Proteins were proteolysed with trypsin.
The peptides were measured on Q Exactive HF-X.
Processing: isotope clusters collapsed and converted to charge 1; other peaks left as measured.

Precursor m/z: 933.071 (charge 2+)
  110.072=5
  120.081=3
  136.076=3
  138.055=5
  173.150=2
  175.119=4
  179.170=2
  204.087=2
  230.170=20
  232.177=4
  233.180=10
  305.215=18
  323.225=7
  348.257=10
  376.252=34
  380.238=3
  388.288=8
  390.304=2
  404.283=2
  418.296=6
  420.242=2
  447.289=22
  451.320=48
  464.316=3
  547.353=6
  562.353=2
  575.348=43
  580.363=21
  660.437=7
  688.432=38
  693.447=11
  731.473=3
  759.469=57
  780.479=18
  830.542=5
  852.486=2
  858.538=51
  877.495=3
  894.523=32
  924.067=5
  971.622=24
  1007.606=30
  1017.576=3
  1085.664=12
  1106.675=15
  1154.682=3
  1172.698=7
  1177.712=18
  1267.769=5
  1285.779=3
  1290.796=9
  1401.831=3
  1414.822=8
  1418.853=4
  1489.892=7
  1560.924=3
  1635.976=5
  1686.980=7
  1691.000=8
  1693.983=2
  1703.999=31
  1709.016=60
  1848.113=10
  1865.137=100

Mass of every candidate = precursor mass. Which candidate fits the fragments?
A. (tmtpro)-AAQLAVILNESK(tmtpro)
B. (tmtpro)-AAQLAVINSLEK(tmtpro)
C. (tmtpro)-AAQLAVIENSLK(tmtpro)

B, i.e. (tmtpro)-AAQLAVINSLEK(tmtpro).

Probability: 99%
Explained peaks: intact tag at 305.215; a1+ at 348.257; b1+ at 376.252; b2+ at 447.289; y1+ at 451.320; a3+ at 547.353; y2-H2O+ at 562.353; b3+ at 575.348; y2+ at 580.363; a4+ at 660.437; b4+ at 688.432; y3+ at 693.447; a5+ at 731.473; b5+ at 759.469; y4+ at 780.479; a6+ at 830.542; b6+ at 858.538; y5-NH3+ at 877.495; y5+ at 894.523; p-H2O++ at 924.067; b7+ at 971.622; y6+ at 1007.606; b8+ at 1085.664; y7+ at 1106.675; b9-H2O+ at 1154.682; b9+ at 1172.698; y8+ at 1177.712; b10-H2O+ at 1267.769; b10+ at 1285.779; y9+ at 1290.796; y10-NH3+ at 1401.831; b11+ at 1414.822; y10+ at 1418.853; y11+ at 1489.892; p+ at 1865.137